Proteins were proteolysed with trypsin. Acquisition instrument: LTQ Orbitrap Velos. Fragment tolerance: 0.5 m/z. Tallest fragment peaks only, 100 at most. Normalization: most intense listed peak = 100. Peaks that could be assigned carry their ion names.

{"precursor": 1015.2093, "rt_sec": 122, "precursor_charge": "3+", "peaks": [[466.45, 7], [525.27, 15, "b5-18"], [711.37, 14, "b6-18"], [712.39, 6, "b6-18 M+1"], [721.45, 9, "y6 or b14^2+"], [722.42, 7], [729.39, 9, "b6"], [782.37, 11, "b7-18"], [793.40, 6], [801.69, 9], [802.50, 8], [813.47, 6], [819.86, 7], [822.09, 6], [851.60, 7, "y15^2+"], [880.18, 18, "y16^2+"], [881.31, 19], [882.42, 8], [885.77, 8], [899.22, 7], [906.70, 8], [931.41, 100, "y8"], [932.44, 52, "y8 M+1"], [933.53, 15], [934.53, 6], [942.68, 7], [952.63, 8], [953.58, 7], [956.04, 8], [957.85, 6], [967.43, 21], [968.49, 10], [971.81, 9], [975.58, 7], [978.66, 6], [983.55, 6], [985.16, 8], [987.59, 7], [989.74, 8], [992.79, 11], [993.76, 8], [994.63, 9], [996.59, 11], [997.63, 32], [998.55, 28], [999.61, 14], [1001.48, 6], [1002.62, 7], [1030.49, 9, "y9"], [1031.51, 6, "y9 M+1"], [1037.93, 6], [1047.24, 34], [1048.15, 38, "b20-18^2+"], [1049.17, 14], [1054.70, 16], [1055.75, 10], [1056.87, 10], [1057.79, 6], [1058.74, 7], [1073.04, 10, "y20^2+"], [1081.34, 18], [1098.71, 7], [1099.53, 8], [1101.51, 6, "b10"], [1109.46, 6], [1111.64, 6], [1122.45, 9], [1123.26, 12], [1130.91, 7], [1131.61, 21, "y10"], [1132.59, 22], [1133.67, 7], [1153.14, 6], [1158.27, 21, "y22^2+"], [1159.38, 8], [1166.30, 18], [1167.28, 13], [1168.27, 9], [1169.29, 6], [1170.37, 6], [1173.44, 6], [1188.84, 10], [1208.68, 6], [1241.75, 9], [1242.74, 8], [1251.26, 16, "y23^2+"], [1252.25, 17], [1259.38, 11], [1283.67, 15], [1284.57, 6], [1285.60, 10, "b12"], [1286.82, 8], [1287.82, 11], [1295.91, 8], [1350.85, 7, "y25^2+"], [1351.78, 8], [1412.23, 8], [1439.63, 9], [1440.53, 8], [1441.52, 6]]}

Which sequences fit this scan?
1) ELTQAWAVAMALGVEDKVTVPLFEAVQK	almost certain

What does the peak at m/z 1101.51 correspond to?
The peak at m/z 1101.51 is the ion b10, which here means the first 10 residues (ELTQAWAVAM), charge 1+.

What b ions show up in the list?
b6, b10 and b12.

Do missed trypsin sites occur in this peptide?
missed=1; after K17.

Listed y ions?
y8, y9, y10, y15, y16, y20, y22, y23 and y25.